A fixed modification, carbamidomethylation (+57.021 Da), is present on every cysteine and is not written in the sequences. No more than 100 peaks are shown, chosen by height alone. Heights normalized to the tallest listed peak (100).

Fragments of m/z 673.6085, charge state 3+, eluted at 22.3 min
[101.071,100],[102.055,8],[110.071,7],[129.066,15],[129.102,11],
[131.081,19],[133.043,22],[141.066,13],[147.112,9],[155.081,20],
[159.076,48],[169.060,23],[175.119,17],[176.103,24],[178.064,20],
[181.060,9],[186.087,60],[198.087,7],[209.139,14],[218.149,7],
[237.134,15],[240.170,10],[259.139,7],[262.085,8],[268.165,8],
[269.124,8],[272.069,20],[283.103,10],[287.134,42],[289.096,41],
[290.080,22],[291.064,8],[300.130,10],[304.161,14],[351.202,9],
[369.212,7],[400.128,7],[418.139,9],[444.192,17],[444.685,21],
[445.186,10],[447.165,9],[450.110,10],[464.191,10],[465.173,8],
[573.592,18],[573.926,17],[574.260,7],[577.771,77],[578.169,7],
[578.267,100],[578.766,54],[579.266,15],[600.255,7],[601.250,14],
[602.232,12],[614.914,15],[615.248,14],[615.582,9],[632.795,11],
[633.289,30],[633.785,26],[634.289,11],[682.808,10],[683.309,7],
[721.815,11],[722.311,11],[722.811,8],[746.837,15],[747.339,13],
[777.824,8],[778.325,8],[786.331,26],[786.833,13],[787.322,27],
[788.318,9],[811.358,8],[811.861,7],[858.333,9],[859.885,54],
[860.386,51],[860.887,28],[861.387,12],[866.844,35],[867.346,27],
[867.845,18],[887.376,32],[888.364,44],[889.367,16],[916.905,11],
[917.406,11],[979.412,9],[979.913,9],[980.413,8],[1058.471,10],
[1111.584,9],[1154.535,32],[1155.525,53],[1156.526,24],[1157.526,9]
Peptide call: TGQCECQPGITGQ(deam)HCER [very high, 98%]
Calculated monoisotopic mass: 2017.8040 Da; Mass error: -0.2 ppm; Source protein: Laminin subunit gamma-1 (LAMC1, P11047); Organism: Homo sapiens; Precursor neutral mass: 2017.804 Da
Ion assignments: 101.071 immonium Q; 102.055 immonium E; 110.071 immonium H; 131.081 a2+; 133.043 immonium C(cam); 141.066 b2-H2O+; 159.076 b2+; 175.119 y1+; 259.139 a3+; 268.165 PGI internal; 269.124 b3-H2O+; 287.134 b3+; 304.161 y2+; 369.212 PGIT internal; 400.128 QCE-H2O internal; 418.139 QCE internal; 444.685 y7++; 445.186 y7++ M+1; 447.165 b4+; 450.110 CEC internal; 464.191 y3+; 578.169 QCEC internal; 578.267 y10++; 578.766 y10++ M+1; 579.266 y10++ M+2; 601.250 y4+; 633.289 y11-H2O++; 633.785 y11-H2O++ M+1; 634.289 y11-H2O++ M+2; 722.311 y12++; 722.811 y12++ M+1; 777.824 y13-H2O++; 778.325 y13-H2O++ M+1; 787.322 y6+; 788.318 y6+ M+1; 858.333 b15++; 866.844 y14++; 867.346 y14++ M+1; 867.845 y14++ M+2; 888.364 y7+; 889.367 y7+ M+1; 1058.471 y9+; 1155.525 y10+; 1156.526 y10+ M+1; 1157.526 y10+ M+2

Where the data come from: organism=Homo sapiens. Protein cleavage by trypsin. Fragmentation | HCD.